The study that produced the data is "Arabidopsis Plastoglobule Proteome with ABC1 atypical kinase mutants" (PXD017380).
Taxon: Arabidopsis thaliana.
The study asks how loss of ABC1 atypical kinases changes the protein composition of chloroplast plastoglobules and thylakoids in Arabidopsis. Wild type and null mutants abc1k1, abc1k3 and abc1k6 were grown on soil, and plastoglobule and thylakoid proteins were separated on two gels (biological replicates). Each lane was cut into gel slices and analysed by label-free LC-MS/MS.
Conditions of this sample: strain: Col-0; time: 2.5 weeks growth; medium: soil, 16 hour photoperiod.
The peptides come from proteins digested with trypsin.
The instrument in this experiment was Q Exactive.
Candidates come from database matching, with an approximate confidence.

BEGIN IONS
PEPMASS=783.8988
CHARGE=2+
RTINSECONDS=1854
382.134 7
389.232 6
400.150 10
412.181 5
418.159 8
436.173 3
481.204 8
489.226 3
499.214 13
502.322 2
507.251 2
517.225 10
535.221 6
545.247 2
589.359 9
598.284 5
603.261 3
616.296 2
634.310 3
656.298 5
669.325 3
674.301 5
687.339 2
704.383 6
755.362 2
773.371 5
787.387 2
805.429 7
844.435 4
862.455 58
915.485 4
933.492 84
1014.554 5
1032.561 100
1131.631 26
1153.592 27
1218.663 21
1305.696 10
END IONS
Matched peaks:
m/z 1032.561: y10+
m/z 933.492: y9+
m/z 862.455: y8+
m/z 1131.631: y11+
m/z 1218.663: y12+
m/z 517.225: b6-H2O+
m/z 1305.696: y13+
m/z 589.359: y5+
m/z 418.159: b5-H2O+
m/z 805.429: y7+
m/z 704.383: y6+
m/z 1014.554: y10-H2O+
m/z 844.435: y8-H2O+
m/z 915.485: y9-H2O+
m/z 436.173: b5+
m/z 634.310: b7+
m/z 616.296: b7-H2O+
m/z 502.322: y4+
m/z 687.339: b8-H2O+
Likeliest peptide: SSSSSVVAGTDSIEIK (0.99)
PTMs: none | Molecular formula: C64H111N17O28 | Monoisotopic mass: 1565.7784 Da | Mass error: +2.9 ppm | Matched intensity: 75% | Bond coverage: 10 of 15 | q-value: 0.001 | Measured neutral mass: 1565.783 Da | Specificity: one end was not made by the enzyme